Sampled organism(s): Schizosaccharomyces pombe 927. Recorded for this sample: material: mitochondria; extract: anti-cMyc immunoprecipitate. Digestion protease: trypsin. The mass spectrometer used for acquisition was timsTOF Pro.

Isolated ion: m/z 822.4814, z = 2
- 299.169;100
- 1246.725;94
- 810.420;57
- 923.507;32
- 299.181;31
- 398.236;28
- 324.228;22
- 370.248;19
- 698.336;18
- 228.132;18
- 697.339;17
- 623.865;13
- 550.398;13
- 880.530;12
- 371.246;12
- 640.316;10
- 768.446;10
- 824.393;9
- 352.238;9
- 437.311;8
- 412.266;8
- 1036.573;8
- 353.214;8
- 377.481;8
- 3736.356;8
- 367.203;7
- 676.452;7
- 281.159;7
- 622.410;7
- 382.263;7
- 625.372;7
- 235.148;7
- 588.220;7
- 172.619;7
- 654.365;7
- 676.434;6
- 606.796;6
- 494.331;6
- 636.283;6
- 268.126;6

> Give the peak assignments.
367.20 -> y3 +YGK, 640.32 -> y5 +C(cam)L, 697.34 -> y6 +G, 810.42 -> y7 +L, 923.51 -> y8 +L, 1036.57 -> y9 +L, 1246.73 -> y11 +PL, 623.87 -> y11 2+, 228.13 -> b2 +IN, 299.17 -> b3 +A, 398.24 -> b4 +V, 281.16 -> b3-H2O, 370.25 -> a4, 324.23 -> internal PLL, 437.31 -> internal PLLL, 550.40 -> internal PLLLL

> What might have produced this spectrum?
INAVPLLLLGC(cam)LYGK
Conf.: very strong

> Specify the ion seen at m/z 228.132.
For m/z 228.132, the assignment is b2: the first 2 residues (IN), charge 1+.